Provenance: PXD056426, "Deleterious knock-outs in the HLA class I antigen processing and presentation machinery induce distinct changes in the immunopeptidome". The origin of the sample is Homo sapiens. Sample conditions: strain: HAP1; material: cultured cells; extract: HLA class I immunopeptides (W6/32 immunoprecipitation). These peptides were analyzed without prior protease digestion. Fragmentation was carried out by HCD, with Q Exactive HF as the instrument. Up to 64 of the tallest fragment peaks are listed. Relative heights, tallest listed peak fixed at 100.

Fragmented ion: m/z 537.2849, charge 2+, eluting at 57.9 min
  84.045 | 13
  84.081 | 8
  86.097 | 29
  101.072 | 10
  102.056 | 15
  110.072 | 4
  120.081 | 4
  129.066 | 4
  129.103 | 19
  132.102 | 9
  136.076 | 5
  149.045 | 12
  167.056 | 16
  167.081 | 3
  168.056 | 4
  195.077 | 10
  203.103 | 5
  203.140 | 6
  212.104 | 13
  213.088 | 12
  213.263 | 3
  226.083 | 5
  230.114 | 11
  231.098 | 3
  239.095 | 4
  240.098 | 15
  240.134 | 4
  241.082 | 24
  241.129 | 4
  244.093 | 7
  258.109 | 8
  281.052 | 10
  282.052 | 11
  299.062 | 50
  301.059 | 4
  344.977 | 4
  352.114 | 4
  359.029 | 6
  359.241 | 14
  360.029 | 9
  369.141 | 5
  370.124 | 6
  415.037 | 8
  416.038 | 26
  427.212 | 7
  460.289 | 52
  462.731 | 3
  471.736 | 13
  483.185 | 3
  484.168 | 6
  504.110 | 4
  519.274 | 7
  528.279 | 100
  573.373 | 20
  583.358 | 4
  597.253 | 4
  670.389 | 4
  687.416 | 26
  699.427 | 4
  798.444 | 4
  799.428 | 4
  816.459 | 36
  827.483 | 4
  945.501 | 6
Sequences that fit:
1. QEENITRAL (99%)
Formula: C44H76N14O17 | Error: +3.7 ppm | Share of listed intensity explained: 61% | Cleavages seen: 8 of 8 | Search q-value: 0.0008 | Source protein: DNA-directed RNA polymerases I, II, and III subunit RPABC1 (POLR2E, P19388) | Organism: Homo sapiens
Fragment matches: E-H2O immonium (84.045) | L/I immonium (86.097) | a1 (101.072) | E immonium (102.056) | y1 (132.102) | y2 (203.140) | int. EN-H2O (226.083) | a2 (230.114) | b2-H2O (240.098) | b2-NH3 (241.082) | int. EN (244.093) | b2 (258.109) | y3 (359.241) | b3-H2O (369.141) | b3-NH3 (370.124) | b7-H2O²⁺ (427.212) | y4 (460.289) | b8-H2O²⁺ (462.731) | b8²⁺ (471.736) | b4-H2O (483.185) | b4-NH3 (484.168) | precursor-H2O²⁺ (528.279) | y5 (573.373) | b5-NH3 (597.253) | y6-NH3 (670.389) | y6 (687.416) | y7-H2O (798.444) | y7-NH3 (799.428) | y7 (816.459) | y8 (945.501)